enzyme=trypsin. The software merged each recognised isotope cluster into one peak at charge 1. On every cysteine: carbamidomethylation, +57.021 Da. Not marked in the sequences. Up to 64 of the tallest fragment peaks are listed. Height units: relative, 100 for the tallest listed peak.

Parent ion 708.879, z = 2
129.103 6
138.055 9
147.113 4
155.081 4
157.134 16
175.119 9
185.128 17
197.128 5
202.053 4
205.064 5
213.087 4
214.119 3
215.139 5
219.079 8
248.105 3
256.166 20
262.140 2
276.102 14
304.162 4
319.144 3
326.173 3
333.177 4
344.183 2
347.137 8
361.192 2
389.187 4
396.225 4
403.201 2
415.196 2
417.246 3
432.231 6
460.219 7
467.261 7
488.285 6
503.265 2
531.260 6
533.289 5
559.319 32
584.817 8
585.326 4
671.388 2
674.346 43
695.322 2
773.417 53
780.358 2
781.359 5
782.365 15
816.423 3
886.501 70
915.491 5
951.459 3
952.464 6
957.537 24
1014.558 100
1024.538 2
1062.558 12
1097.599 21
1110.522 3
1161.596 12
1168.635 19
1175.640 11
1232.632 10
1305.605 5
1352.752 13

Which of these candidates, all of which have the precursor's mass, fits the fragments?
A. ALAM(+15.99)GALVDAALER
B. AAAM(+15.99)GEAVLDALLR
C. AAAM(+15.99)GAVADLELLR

A: ALAM(+15.99)GALVDAALER.

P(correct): 99%
Labelled peaks: y1 = 175.119 | y2 = 304.162 | y3 = 417.246 | y4 = 488.285 | y5 = 559.319 | y6 = 674.346 | y7 = 773.417 | y8 = 886.501 | y9 = 957.537 | y10 = 1014.558 | y11 = 1161.596 | y12 = 1232.632 | b2 = 185.128 | b3 = 256.166 | b4 = 403.201 | b5 = 460.219 | b6 = 531.260 | y11-CH4SO = 1097.599 | y12-CH4SO = 1168.635 | b5-CH4SO = 396.225 | b6-CH4SO = 467.261 | a2 = 157.134 | a5 = 432.231 | a6 = 503.265 | int. M(+15.99)G = 205.064 | int. AM(+15.99) = 219.079 | int. AM(+15.99)G = 276.102 | int. AM(+15.99)GA = 347.137 | int. LAM(+15.99)G = 389.187